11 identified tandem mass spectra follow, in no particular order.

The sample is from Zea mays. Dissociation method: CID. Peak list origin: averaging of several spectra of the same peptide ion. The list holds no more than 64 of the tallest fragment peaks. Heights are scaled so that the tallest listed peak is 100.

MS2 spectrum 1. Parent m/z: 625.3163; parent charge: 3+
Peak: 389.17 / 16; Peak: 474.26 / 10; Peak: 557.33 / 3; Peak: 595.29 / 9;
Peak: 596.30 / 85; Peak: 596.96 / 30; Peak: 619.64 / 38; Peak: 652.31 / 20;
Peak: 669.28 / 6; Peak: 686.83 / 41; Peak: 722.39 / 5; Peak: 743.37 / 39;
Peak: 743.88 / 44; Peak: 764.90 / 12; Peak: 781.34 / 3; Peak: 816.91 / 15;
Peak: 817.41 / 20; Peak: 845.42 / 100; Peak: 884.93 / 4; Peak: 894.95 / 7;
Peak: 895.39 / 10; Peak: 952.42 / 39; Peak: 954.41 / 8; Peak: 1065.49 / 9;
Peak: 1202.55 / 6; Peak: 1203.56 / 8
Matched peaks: [(595.29, "y4"), (652.31, "y5 +G"), (781.34, "y6 +E"), (895.39, "y7 +N"), (952.42, "y8 +G"), (1065.49, "y9 +L"), (1202.55, "y10 +H"), (686.83, "y12^2+ +GL"), (743.37, "y13^2+ +L"), (816.91, "y14^2+ +F"), (845.42, "y15^2+ +G"), (596.30, "y16^3+ +P"), (389.17, "b4"), (884.93, "y16-H2O^2+"), (619.64, "precursor-NH3^3+"), (743.88, "y13^2+ isotope"), (817.41, "y14^2+ isotope"), (1203.56, "y10 isotope")]
Likeliest peptide: SPGFLGLHLGNEGFWSR [firm]
Bonds covered: 12 of 16

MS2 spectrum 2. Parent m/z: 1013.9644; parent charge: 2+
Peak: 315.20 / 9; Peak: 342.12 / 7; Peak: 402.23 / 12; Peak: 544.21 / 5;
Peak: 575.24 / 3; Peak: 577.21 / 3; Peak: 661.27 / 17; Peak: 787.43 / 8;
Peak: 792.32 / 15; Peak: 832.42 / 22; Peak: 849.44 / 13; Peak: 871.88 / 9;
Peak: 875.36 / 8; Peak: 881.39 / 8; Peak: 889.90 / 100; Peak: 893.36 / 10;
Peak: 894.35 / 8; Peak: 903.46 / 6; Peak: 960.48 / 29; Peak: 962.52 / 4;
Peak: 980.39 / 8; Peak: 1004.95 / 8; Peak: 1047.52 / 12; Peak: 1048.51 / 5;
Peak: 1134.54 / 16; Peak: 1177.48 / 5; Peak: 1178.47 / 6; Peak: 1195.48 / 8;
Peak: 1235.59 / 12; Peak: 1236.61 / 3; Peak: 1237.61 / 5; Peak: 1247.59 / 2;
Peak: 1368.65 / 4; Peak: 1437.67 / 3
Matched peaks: [(315.20, "y3 +APK"), (402.23, "y4 +S"), (832.42, "y7 +PFW"), (903.46, "y8 +A"), (960.48, "y9 +G"), (1047.52, "y10 +S"), (1134.54, "y11 +S"), (1235.59, "y12 +T"), (1437.67, "y14 +AM"), (889.90, "y17^2+ +PED"), (661.27, "b6"), (792.32, "b7 +M"), (893.36, "b8 +T"), (980.39, "b9 +S"), (1195.48, "b12 +SGA"), (881.39, "y17-NH3^2+"), (1177.48, "b12-H2O"), (1004.95, "precursor-H2O^2+"), (342.12, "int PED"), (544.21, "int PEDAM"), (1048.51, "y10 isotope"), (1178.47, "b12-H2O isotope"), (1236.61, "y12 isotope")]
Likeliest peptide: TFPEDAMTSSGAPFWSAPK [firm]
Bonds covered: 11 of 18

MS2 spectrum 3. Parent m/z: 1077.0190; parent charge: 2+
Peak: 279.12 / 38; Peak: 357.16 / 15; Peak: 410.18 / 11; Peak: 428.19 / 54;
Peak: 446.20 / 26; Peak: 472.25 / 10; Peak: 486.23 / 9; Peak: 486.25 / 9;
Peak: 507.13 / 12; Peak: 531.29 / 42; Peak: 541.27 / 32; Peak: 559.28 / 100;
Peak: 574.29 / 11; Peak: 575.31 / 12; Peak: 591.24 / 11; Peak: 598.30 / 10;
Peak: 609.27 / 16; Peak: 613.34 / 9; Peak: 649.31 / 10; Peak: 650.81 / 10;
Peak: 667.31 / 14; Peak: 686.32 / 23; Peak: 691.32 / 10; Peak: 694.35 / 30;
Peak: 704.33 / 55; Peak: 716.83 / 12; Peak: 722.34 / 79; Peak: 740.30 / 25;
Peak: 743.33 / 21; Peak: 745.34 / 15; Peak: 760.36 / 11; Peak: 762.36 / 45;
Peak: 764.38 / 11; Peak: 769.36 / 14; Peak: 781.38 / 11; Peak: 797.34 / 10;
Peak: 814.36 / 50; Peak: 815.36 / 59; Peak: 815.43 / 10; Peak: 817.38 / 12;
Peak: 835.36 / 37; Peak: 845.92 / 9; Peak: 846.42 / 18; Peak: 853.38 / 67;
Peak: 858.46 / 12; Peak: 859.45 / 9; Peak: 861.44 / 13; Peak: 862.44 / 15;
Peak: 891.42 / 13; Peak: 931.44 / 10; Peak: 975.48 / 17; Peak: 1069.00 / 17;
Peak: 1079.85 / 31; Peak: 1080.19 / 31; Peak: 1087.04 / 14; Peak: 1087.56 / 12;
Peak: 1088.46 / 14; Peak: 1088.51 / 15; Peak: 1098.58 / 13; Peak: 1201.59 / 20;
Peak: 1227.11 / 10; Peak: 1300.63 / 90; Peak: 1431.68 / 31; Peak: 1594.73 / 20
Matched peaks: [(574.29, "y4"), (762.36, "y6 +GM"), (861.44, "y7 +V"), (975.48, "y8 +N"), (1300.63, "y11 +PLD"), (650.81, "y11^2+"), (1431.68, "y12 +M"), (1594.73, "y13 +Y"), (446.20, "b4"), (559.28, "b5 +I"), (722.34, "b6 +Y"), (853.38, "b7 +M"), (745.34, "y6-NH3"), (845.92, "y14-NH3^2+"), (931.44, "y16-H2O^2+"), (357.16, "b3-H2O"), (428.19, "b4-H2O"), (541.27, "b5-H2O"), (704.33, "b6-H2O"), (835.36, "b7-H2O"), (531.29, "a5"), (694.35, "a6"), (472.25, "int WTAI"), (846.42, "y14-NH3^2+ isotope")]
Likeliest peptide: SWTAIYMPLDNVGMWNVR [good]
Bonds covered: 8 of 17

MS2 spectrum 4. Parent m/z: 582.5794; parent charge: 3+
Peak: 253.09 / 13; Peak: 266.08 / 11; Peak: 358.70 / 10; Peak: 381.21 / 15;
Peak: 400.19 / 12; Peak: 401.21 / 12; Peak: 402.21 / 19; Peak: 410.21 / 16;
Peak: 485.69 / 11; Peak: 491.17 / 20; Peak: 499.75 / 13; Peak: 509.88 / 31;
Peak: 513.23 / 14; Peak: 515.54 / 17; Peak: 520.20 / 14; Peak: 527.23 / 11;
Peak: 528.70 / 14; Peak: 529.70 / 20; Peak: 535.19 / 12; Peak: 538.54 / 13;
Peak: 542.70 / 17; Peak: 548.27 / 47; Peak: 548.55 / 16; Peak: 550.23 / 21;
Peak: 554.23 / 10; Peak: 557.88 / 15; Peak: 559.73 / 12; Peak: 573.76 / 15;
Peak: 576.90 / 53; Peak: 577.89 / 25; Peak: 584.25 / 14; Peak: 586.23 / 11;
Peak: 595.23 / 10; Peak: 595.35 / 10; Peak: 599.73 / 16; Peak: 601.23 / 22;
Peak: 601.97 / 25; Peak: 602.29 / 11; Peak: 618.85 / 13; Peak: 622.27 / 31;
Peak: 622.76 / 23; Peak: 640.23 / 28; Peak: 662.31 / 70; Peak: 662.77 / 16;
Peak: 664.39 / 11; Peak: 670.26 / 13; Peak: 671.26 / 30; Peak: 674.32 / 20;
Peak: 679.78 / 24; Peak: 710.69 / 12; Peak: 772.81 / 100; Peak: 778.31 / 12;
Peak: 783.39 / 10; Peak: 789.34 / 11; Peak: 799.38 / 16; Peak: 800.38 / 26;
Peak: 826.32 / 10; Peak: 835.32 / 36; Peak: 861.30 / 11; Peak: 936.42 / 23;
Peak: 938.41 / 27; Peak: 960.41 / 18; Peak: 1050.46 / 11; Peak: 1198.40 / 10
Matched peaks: [(401.21, "y3 +PER"), (548.27, "y4 +F"), (662.31, "y5 +N"), (799.38, "y6 +H"), (400.19, "y6^2+"), (622.27, "y9^2+ +HFC(+57.02)"), (679.78, "y10^2+ +D"), (772.81, "y11^2+ +W"), (515.54, "y11^3+"), (640.23, "b5"), (542.70, "b8^2+ +FC(+57.02)H"), (1198.40, "b9 +N"), (599.73, "b9^2+"), (671.26, "y10-NH3^2+"), (576.90, "precursor-NH3^3+"), (586.23, "int WDHF"), (622.76, "y9^2+ isotope")]
Likeliest peptide: SNWDHFC(+57.02)HNFPER [firm]
Bonds covered: 8 of 12

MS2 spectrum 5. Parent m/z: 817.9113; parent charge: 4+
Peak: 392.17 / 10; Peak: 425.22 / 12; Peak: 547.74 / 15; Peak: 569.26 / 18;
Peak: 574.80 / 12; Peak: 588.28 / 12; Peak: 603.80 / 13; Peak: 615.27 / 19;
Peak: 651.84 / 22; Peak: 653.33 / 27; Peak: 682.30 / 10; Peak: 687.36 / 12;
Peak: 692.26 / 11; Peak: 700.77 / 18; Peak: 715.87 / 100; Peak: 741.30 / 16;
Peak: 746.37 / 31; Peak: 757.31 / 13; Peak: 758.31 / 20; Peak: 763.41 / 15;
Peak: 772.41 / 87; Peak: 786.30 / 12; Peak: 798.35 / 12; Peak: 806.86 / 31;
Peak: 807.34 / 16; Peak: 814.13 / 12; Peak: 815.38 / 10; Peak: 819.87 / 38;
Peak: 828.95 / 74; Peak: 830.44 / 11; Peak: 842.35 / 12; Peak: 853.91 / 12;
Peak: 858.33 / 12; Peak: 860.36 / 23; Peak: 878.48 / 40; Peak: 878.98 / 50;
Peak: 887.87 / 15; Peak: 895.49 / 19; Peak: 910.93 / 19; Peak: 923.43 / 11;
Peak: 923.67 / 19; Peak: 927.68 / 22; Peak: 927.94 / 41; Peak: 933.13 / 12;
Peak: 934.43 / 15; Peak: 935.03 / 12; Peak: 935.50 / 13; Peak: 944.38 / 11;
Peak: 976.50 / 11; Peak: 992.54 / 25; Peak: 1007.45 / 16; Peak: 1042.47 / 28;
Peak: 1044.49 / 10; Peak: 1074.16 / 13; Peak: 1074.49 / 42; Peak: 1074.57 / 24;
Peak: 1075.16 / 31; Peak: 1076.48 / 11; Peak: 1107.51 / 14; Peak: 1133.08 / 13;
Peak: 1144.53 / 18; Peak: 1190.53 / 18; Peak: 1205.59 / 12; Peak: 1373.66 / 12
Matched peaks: [(895.49, "y9"), (651.84, "y14^2+"), (687.36, "y15^2+ +A"), (715.87, "y16^2+ +G"), (772.41, "y17^2+ +I"), (828.95, "y18^2+ +I"), (878.48, "y19^2+ +V"), (935.03, "y20^2+ +L"), (992.54, "y21^2+ +D"), (615.27, "b8"), (860.36, "b11 +SGT"), (763.41, "y17-H2O^2+"), (741.30, "b10-H2O"), (842.35, "b11-H2O"), (392.17, "int YDL"), (878.98, "y19^2+ isotope")]
Likeliest peptide: TAGN(+0.98)GAAASGTFDYDLVIIGAGVGGHGAALHAVEK [good]
Bonds covered: 11 of 34

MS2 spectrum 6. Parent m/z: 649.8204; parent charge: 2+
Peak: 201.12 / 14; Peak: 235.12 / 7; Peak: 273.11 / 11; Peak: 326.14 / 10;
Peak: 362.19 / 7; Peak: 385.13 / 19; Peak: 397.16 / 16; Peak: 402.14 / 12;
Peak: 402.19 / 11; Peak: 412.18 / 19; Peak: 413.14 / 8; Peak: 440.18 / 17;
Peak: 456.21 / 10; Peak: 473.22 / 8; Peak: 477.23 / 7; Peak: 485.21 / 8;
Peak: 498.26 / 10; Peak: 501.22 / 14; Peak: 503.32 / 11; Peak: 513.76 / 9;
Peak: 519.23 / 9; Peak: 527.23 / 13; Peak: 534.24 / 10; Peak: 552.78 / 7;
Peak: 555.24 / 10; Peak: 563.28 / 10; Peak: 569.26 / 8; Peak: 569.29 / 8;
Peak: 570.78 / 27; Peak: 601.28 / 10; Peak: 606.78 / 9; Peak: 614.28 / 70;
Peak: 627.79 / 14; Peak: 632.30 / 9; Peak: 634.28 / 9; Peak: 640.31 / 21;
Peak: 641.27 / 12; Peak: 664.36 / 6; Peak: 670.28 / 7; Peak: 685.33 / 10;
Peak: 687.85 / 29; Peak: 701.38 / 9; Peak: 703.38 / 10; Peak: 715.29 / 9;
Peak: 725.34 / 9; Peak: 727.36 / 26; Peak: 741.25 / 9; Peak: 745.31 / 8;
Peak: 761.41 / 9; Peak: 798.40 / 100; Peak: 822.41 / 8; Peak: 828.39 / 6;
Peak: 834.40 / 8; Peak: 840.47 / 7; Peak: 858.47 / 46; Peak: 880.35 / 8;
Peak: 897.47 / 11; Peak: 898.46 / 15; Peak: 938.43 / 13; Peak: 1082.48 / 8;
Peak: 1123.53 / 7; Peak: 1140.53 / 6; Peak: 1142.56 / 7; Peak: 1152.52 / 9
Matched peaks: [(362.19, "y4"), (477.23, "y5 +D"), (614.28, "y6 +H"), (727.36, "y7 +L"), (798.40, "y8 +A"), (897.47, "y9 +V"), (513.76, "y10^2+ +E"), (1140.53, "y11 +N"), (570.78, "y11^2+"), (273.11, "b3 +SAN"), (402.14, "b4 +E"), (501.22, "b5 +V"), (685.33, "b7 +AL"), (822.41, "b8 +H"), (1152.52, "b12"), (201.12, "y2-NH3"), (1123.53, "y11-NH3"), (385.13, "b4-NH3"), (555.24, "b6-NH3"), (473.22, "a5")]
Likeliest peptide: SANEVALHDSGAK [firm]
Bonds covered: 9 of 12

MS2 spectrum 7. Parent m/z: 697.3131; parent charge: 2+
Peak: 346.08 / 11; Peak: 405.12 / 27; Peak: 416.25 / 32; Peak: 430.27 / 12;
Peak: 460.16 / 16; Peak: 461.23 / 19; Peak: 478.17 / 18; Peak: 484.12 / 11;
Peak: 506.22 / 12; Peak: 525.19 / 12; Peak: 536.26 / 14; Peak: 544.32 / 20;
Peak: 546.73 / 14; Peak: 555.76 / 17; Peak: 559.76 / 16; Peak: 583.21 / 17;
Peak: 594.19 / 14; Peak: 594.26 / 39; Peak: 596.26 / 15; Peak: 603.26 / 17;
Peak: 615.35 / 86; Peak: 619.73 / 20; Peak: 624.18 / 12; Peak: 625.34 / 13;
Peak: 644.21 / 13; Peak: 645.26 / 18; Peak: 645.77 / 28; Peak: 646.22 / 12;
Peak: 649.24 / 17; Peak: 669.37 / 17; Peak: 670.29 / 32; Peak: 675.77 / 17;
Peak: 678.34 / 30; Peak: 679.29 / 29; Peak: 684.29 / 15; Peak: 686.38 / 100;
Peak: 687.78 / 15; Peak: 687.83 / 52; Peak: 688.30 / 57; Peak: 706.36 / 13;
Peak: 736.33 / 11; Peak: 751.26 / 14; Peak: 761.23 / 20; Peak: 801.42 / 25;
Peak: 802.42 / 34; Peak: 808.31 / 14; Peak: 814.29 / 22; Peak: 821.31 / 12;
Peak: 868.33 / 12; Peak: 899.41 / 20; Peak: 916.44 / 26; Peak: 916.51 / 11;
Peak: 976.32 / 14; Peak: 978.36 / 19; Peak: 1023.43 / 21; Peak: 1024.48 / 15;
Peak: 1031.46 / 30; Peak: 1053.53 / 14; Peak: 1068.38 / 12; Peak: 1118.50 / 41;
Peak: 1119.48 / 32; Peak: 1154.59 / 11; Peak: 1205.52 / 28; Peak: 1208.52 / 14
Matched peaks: [(416.25, "y3 +QIR"), (544.32, "y4 +Q"), (615.35, "y5 +A"), (686.38, "y6 +A"), (801.42, "y7 +D"), (916.44, "y8 +D"), (1031.46, "y9 +D"), (1118.50, "y10 +S"), (559.76, "y10^2+"), (1205.52, "y11 +S"), (603.26, "y11^2+"), (478.17, "b5"), (978.36, "b10"), (669.37, "y6-NH3"), (899.41, "y8-NH3"), (594.26, "y11-H2O^2+"), (645.26, "y12-NH3^2+"), (460.16, "b5-H2O"), (761.23, "b8-H2O"), (688.30, "precursor-H2O^2+"), (346.08, "int DDD"), (405.12, "int SSDD")]
Likeliest peptide: STSSDDDAAQQIR [firm]
Bonds covered: 9 of 12

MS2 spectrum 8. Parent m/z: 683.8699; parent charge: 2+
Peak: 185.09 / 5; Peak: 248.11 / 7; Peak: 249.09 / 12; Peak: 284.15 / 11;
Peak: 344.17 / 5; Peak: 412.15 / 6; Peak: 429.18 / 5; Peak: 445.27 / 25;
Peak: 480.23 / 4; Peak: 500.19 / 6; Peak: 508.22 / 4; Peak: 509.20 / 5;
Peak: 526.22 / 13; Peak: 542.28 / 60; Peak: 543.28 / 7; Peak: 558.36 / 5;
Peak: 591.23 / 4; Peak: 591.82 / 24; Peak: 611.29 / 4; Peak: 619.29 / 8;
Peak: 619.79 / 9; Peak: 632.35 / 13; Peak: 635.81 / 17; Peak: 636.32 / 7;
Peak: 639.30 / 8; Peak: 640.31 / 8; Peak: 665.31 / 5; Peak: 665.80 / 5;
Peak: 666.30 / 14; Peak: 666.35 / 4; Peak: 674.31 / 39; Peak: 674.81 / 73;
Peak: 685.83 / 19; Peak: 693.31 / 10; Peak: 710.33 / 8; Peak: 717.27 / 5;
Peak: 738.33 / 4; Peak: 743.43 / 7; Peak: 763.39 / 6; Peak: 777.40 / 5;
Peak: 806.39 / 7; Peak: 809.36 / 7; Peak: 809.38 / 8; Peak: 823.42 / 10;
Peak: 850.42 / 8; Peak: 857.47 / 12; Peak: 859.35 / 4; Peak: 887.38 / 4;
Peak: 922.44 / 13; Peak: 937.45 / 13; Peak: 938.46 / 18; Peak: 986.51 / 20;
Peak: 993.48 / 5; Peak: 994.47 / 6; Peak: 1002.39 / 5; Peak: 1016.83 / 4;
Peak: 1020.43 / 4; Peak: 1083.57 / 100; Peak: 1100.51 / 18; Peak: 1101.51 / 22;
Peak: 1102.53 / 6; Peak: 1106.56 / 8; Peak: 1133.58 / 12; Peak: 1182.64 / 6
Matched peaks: [(445.27, "y4"), (558.36, "y5 +I"), (743.43, "y7 +NA"), (857.47, "y8 +N"), (986.51, "y9 +E"), (1083.57, "y10 +P"), (542.28, "y10^2+"), (1182.64, "y11 +V"), (591.82, "y11^2+"), (185.09, "b2 +SP"), (284.15, "b3 +V"), (738.33, "b7"), (809.38, "b8 +A"), (922.44, "b9 +I"), (993.48, "b10 +A"), (1106.56, "b11 +I"), (710.33, "a7"), (526.22, "int PENNA"), (639.30, "int PENNAI"), (994.47, "b10 isotope")]
Likeliest peptide: SPVPENNAIAINK [firm]
Bonds covered: 10 of 12

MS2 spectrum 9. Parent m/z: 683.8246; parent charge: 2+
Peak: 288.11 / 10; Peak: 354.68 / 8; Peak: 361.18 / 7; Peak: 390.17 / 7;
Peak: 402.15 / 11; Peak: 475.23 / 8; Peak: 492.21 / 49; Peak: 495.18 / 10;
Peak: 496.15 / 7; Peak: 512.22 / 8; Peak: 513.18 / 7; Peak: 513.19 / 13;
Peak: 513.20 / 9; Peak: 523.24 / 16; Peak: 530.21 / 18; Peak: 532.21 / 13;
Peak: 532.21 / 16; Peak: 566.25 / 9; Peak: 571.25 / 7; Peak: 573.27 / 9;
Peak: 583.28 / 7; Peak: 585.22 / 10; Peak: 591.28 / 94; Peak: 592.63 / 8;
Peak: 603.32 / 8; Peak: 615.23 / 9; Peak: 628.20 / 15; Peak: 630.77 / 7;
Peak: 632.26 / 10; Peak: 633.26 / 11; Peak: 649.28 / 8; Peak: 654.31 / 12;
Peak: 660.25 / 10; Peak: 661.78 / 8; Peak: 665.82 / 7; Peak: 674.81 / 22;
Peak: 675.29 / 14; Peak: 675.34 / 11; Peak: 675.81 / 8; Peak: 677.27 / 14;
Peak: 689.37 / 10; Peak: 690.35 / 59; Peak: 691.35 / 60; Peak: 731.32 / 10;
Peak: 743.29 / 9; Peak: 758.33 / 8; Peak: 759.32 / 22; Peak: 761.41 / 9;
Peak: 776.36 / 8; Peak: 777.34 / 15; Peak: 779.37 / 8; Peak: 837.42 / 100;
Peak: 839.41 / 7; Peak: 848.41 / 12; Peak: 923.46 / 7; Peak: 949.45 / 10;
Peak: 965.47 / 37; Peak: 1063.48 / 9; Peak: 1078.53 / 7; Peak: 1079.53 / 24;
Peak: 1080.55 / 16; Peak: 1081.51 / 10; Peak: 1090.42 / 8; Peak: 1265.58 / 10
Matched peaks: [(361.18, "y3 +DAR"), (492.21, "y4 +M"), (591.28, "y5 +V"), (690.35, "y6 +V"), (837.42, "y7 +F"), (965.47, "y8 +Q"), (1079.53, "y9 +N"), (1265.58, "y11 +GE"), (288.11, "b3 +TGE"), (402.15, "b4 +N"), (530.21, "b5 +Q"), (677.27, "b6 +F"), (776.36, "b7 +V"), (573.27, "y5-H2O"), (512.22, "b5-H2O"), (513.19, "b5-NH3"), (660.25, "b6-NH3"), (758.33, "b7-H2O"), (759.32, "b7-NH3"), (649.28, "a6"), (674.81, "precursor-H2O^2+"), (675.29, "precursor-NH3^2+"), (390.17, "int NQF"), (675.81, "precursor-NH3^2+ isotope"), (1080.55, "y9 isotope")]
Likeliest peptide: TGENQFVVMDAR [firm]
Bonds covered: 8 of 11

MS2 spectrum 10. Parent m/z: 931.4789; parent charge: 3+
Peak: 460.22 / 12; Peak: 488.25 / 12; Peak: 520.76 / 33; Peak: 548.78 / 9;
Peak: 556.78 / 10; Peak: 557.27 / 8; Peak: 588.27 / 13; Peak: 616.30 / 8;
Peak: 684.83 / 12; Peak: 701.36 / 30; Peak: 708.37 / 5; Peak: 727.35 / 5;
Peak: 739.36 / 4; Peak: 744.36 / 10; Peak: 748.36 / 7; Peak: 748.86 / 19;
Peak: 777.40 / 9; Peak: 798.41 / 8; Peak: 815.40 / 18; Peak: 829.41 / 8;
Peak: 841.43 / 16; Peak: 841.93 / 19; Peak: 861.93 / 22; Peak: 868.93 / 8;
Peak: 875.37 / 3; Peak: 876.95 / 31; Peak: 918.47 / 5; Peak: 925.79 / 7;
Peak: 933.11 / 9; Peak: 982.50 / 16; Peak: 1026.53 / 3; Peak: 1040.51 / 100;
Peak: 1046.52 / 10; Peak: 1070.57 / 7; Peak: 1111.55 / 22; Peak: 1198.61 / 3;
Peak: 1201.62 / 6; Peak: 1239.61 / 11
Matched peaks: [(488.25, "y4"), (744.36, "y6 +QQ"), (815.40, "y7 +A"), (1040.51, "y9 +PQ"), (520.76, "y9^2+"), (1111.55, "y10 +A"), (1239.61, "y11 +Q"), (748.36, "y13^2+ +QQ"), (861.93, "y15^2+ +QV"), (918.47, "y16^2+ +L"), (982.50, "y17^2+ +Q"), (1046.52, "y18^2+ +Q"), (460.22, "b4"), (588.27, "b5 +Q"), (701.36, "b6 +I"), (829.41, "b7 +Q"), (1198.61, "b10 +QLQ"), (727.35, "y6-NH3"), (925.79, "precursor-NH3^3+")]
Likeliest peptide: SQMLQIQQLQVQQQAPQAQQQGQR [firm]
Bonds covered: 14 of 23

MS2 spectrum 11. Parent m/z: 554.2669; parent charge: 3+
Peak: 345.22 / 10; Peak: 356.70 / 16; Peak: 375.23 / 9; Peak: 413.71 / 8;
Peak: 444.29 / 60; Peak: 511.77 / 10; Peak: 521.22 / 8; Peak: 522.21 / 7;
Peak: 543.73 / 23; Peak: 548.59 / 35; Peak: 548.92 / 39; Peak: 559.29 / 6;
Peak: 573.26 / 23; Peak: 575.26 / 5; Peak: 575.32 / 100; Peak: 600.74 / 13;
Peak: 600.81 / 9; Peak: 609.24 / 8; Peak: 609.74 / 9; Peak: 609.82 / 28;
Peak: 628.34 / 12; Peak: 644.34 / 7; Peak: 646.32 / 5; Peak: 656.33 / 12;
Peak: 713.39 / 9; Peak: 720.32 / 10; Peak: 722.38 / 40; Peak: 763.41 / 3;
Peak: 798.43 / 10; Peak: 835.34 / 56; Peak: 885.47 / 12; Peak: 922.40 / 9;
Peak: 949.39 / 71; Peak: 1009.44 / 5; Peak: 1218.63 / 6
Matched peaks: [(345.22, "y3 +IGR"), (444.29, "y4 +V"), (575.32, "y5 +M"), (356.70, "y6^2+ +H"), (413.71, "y7^2+ +N"), (573.26, "b5"), (720.32, "b6 +F"), (835.34, "b7 +D"), (949.39, "b8 +N"), (543.73, "b9^2+ +H"), (609.24, "b10^2+ +M"), (600.74, "b10-NH3^2+"), (548.59, "precursor-NH3^3+"), (548.92, "precursor-NH3^3+ isotope"), (609.74, "b10^2+ isotope")]
Likeliest peptide: SREEAFDNHMVIGR [firm]
Bonds covered: 7 of 13